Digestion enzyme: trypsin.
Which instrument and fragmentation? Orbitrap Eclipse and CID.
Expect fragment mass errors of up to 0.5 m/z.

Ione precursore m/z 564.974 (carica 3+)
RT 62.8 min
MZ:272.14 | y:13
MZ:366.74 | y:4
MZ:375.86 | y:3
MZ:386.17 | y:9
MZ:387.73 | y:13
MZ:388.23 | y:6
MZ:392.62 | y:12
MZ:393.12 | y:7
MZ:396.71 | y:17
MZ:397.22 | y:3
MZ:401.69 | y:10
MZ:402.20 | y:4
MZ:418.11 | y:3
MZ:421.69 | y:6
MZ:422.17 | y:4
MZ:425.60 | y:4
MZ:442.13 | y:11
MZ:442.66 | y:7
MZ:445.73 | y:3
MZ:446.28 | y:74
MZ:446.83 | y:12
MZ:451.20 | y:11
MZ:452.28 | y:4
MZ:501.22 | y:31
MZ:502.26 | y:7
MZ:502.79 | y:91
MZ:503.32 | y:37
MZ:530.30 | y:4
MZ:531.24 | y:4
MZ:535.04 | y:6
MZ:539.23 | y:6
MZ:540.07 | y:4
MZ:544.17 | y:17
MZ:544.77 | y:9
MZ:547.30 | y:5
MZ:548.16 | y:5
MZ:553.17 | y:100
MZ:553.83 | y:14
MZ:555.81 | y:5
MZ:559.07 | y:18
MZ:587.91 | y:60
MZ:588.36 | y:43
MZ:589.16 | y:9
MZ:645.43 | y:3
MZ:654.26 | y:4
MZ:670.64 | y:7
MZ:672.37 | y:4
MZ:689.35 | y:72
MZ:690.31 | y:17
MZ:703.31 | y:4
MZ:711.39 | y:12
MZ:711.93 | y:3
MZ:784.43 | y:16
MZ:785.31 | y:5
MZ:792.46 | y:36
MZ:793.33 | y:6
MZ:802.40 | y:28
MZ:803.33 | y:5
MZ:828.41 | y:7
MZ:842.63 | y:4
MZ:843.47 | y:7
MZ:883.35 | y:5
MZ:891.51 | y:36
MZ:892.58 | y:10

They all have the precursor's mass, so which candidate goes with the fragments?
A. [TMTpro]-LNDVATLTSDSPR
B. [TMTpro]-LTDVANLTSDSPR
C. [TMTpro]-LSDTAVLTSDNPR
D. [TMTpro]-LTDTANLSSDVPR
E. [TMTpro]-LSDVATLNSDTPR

C, namely [TMTpro]-LSDTAVLTSDNPR. Matched b and y ions per candidate: 3 for A, 5 for B, 11 for C, 4 for D and 7 for E.

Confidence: confident, 99%
What each peak is: 272.14 y2 | 386.17 y3 | 501.22 y4 | 588.36 y5 | 689.35 y6 | 802.40 y7 | 401.69 y7^2 | 451.20 y8^2 | 792.46 b5 | 396.71 b5^2 | 891.51 b6 | 446.28 b6^2 | 502.79 b7^2 | 553.17 b8^2 | 711.39 b11^2 | 784.43 y7-H2O | 587.91 b9-H2O^2 | 559.07 precursor-H2O^3 | 502.26 y4 isotope | 690.31 y6 isotope | 785.31 y7-H2O isotope | 793.33 b5 isotope | 803.33 y7 isotope | 892.58 b6 isotope